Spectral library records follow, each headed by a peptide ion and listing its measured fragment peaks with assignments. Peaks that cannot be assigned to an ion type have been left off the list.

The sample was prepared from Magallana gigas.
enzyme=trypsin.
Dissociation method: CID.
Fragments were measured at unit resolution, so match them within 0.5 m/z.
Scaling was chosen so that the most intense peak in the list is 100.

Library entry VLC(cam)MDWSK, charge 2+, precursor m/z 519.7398
826.37(100%) <y_6>;
413.85(25%) <y_6++>;
666.39(23%) <y_5>;
827.37(17%) <y_6 iso1>;
213.23(15%) <b_2>;
373.35(12%) <b_3>;
185.21(12%) <a_2>;
504.36(10%) <b_4>;
535.30(7%) <y_4>;
420.36(6%) <y_3>;
619.34(6%) <b_5>;
939.43(4%) <y_7>;
505.49(3%) <b_4 iso1>;
667.34(3%) <y_5 iso1>;
805.41(3%) <b_6>
ID confidence: 0.99

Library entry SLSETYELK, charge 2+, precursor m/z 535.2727
526.14(100%) <prec-H2O++>;
869.50(72%) <y_7>;
870.51(17%) <y_7 iso1>;
201.11(12%) <b_2>;
173.18(11%) <a_2>;
653.36(11%) <y_5>;
552.38(5%) <y_4>;
851.50(4%) <y_7-H2O>;
389.39(4%) <y_3>;
288.25(3%) <b_3>;
417.29(2%) <b_4>;
242.30(2%) <y_2-H2O>;
654.55(2%) <y_5 iso1>
ID confidence: 0.99

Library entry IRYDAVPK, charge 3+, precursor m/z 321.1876
244.23(100%) <y_2>;
619.32(52%) <b_5>;
424.83(38%) <y_7++>;
359.87(36%) <b_6++>;
310.32(32%) <b_5++>;
274.72(30%) <b_4++>;
343.31(20%) <y_3>;
129.13(18%) <y_1-H2O>;
226.18(16%) <y_2-H2O>;
620.32(15%) <b_5 iso1>;
350.82(14%) <b_6-H2O++>;
414.35(13%) <y_4>;
270.29(8%) <b_2>;
548.27(7%) <b_4>;
147.20(3%) <y_1>
ID confidence: 0.99

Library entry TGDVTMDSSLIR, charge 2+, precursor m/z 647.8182
922.49(100%) <y_8>;
638.78(87%) <prec-H2O++>;
821.44(59%) <y_7>;
690.53(44%) <y_6>;
923.50(34%) <y_8 iso1>;
274.20(23%) <b_3>;
575.39(23%) <y_5>;
822.49(22%) <y_7 iso1>;
720.19(17%) <b_7>;
345.26(17%) <a_4>;
587.33(17%) <b_6-H2O>;
488.34(17%) <y_4>;
691.50(16%) <y_6 iso1>;
605.41(15%) <b_6>;
373.29(15%) <b_4>;
1021.48(14%) <y_9>;
474.23(12%) <b_5>
ID confidence: 0.99